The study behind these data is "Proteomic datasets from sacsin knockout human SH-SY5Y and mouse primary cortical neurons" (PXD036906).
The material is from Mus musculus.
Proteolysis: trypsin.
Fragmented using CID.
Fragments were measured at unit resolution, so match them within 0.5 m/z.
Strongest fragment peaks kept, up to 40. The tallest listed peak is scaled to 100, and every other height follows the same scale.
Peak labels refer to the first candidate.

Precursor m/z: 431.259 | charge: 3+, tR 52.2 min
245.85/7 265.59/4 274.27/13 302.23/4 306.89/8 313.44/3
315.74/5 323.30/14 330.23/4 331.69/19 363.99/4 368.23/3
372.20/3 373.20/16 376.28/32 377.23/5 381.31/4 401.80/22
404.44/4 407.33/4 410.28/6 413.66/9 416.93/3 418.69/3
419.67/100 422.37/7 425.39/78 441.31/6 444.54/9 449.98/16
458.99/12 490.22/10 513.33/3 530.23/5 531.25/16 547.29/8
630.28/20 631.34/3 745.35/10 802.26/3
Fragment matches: y1 +K[TMT6plex] (376.28); y2 +N (490.22); y3 +G (547.29); y3++ (274.27); y4++ +D (331.69); y5++ +V (381.31); b3 +[TMT6plex]-TIS (531.25); b4 +V (630.28); b4++ (315.74); b5 +D (745.35); b5++ (373.20); b6 +G (802.26); b6++ (401.80); b7++ +N (458.99); y3-NH3 (530.23); b3-H2O (513.33); b4-H2O++ (306.89); b7-H2O++ (449.98); prec-H2O+++ (425.39); y1 isotope (377.23); b4 isotope (631.34)
Top hit: [TMT6plex]-TISVDGNK[TMT6plex] - 0.99
Mods: a TMT 6/10/11-plex tag on the N-terminus and a TMT 6/10/11-plex tag on K8; Calculated mass: 1290.7549 Da; Backbone bonds with an ion: 5 of 7; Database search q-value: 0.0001; Protein: Ras-related protein Rab-18 (Rab18, P35293); Residues: 49-56; Taxon: Mus musculus; Precursor neutral mass: 1290.755 Da; Residues whose order the peaks leave open: T1-S3